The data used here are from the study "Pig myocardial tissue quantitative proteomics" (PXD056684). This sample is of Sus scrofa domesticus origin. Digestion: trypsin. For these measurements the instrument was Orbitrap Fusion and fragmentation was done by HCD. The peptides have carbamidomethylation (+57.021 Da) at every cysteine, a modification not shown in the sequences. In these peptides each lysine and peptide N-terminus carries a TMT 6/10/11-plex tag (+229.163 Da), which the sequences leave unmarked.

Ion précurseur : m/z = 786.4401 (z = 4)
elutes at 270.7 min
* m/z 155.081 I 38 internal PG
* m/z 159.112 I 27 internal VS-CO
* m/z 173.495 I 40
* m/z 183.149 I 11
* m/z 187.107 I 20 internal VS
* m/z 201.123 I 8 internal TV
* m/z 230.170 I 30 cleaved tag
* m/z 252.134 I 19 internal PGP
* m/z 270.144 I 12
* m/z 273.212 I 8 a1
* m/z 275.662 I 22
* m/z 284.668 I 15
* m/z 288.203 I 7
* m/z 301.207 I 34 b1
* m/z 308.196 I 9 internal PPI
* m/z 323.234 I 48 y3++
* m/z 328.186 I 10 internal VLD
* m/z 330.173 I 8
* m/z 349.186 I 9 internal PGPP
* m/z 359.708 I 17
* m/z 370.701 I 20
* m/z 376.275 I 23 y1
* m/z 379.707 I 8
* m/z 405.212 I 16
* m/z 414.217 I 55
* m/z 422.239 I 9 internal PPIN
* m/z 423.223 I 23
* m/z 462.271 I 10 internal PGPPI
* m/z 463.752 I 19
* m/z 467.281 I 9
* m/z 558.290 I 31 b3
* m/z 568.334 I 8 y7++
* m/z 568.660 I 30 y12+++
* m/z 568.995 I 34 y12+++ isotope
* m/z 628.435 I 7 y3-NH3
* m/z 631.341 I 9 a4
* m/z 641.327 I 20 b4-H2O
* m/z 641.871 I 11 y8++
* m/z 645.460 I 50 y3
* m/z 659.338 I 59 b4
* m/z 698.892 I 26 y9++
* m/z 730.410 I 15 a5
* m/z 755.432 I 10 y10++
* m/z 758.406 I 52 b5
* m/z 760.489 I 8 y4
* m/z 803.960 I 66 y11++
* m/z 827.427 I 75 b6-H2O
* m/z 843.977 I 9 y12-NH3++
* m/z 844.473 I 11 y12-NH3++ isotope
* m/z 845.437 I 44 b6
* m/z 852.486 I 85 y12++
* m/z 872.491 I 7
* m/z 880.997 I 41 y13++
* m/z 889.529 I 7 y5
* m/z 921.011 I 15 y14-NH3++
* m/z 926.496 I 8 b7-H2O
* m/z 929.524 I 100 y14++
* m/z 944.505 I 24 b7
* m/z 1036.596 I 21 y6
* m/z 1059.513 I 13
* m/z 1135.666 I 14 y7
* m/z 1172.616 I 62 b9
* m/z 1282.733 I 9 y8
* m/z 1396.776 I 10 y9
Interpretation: APCTVSVLDIPGPPINFVFEDIRK
Probability correct: 0.99
Modified residues: only the fixed ones
Formula: C139[13C]8H234N32[15N]2O39S
Theoretical neutral mass: 3141.7302 Da
Precursor mass error: +0.3 ppm
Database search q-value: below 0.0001